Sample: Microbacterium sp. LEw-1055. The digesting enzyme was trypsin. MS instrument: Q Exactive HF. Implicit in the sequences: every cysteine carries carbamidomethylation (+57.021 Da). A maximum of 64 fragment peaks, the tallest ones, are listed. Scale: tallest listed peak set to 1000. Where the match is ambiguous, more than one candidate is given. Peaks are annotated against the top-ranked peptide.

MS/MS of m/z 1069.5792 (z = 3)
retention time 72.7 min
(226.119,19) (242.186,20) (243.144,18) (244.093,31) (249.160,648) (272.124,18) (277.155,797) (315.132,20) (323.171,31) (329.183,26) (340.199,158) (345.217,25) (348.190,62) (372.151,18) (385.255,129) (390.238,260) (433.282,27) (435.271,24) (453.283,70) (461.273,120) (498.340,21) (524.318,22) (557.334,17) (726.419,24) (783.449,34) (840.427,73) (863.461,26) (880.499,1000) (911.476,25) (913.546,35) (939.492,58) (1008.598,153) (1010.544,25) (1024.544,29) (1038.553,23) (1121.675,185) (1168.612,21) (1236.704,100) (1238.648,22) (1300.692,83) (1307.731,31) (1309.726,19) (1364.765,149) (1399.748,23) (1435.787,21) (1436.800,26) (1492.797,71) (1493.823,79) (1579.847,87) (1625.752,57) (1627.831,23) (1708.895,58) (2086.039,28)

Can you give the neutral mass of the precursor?
3205.716 Da [(m/z − 1.00728) × 3].

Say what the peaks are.
385.255 y3; 498.340 y4; 726.419 y6; 783.449 y7; 880.499 y8; 1008.598 y9; 1121.675 y10; 1236.704 y11; 1307.731 y12; 1364.765 y13; 1435.787 y14; 1492.797 y15; 1579.847 y16; 1708.895 y17; 277.155 b2; 390.238 b3; 461.273 b4; 913.546 b8; 1300.692 b12; 1399.748 b13; 2086.039 b21; 863.461 y8-NH3; 249.160 a2; 433.282 a4; 242.186 int. KL; 243.144 int. NK; 244.093 int. GAD; 272.124 int. GDV; 315.132 int. AGAD; 329.183 int. LSQ; 340.199 int. PNK; 453.283 int. PNKL; 1436.800 y14 iso1

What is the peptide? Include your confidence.
YIIAPNKLSQGDVVESGAGADIKPGNNLPLR 99%

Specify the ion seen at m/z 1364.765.
The peak at m/z 1364.765 comes from y13, that is, the last 13 residues (GADIKPGNNLPLR), charge 1+.